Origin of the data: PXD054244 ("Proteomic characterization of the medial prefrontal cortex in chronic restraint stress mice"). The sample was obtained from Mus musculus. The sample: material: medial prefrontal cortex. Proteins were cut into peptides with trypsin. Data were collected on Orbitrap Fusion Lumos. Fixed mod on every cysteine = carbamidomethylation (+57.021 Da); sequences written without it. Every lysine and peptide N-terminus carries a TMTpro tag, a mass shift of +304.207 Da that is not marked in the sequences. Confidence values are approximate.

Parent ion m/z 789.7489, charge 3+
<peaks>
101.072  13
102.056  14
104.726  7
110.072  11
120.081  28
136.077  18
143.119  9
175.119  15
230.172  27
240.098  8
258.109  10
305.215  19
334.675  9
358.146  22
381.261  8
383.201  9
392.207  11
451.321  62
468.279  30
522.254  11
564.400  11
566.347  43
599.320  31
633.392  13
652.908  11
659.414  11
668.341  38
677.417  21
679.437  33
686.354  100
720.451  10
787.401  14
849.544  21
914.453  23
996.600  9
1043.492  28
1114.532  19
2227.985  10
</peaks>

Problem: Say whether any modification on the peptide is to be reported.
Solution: Nope.

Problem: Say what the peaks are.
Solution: {"101.072": "immonium Q", "102.056": "immonium E", "120.081": "immonium F", "136.077": "immonium Y", "240.098": "int. QE-H2O", "258.109": "int. QE", "305.215": "tag ion", "358.146": "int. PME", "451.321": "y1", "468.279": "b1", "566.347": "y2", "599.320": "b2", "668.341": "b3-H2O", "679.437": "y3", "686.354": "b3", "849.544": "y5", "914.453": "b5", "996.600": "y6", "1043.492": "b6", "1114.532": "b7"}

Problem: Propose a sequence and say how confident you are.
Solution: YMSPMEAQEFGILDK - very high

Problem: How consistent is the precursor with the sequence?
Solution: Theoretical m/z = 789.7455, thus error = +4.3 ppm.